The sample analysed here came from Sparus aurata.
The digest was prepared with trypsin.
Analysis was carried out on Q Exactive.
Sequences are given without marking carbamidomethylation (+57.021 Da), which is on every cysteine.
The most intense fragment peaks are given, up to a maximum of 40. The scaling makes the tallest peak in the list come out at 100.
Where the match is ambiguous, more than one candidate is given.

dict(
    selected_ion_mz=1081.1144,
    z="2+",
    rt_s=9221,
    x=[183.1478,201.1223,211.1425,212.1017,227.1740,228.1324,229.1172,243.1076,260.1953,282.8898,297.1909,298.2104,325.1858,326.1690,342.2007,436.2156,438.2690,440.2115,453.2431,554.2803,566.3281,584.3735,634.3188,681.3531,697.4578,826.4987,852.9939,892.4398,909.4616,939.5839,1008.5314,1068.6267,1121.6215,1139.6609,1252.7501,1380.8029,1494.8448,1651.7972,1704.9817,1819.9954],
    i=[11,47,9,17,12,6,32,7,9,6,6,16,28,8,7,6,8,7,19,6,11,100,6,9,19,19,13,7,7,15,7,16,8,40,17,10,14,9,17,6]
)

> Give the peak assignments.
y2 260.1953, y5 584.3735, y6 697.4578, y7 826.4987, y8 939.5839, y9 1068.6267, y10 1139.6609, y11 1252.7501, y12 1380.8029, y13 1494.8448, y15 1704.9817, y15 2+ 852.9939, y16 1819.9954, b2 229.1172, b3 342.2007, b5 554.2803, b8 909.4616, b8-NH3 892.4398, a2 201.1223, internal PL-CO 183.1478, internal PL 211.1425, internal PN 212.1017, internal IL 227.1740, internal LN 228.1324, internal NQ 243.1076, internal PLN 325.1858, internal LDP 326.1690, internal IPNI 438.2690, internal DPLN 440.2115, internal PLNQ 453.2431, internal PLNQL 566.3281

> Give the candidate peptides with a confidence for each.
DILDPLNQLAEIEIPNILK (prob. 0.99)

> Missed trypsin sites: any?
Missed sites: 0.

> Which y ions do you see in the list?
y2, y5, y6, y7, y8, y9, y10, y11, y12, y13, y15 and y16.

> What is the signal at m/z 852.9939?
The ion y15 2+ accounts for m/z 852.9939: the last 15 residues (PLNQLAEIEIPNILK), charge 2+.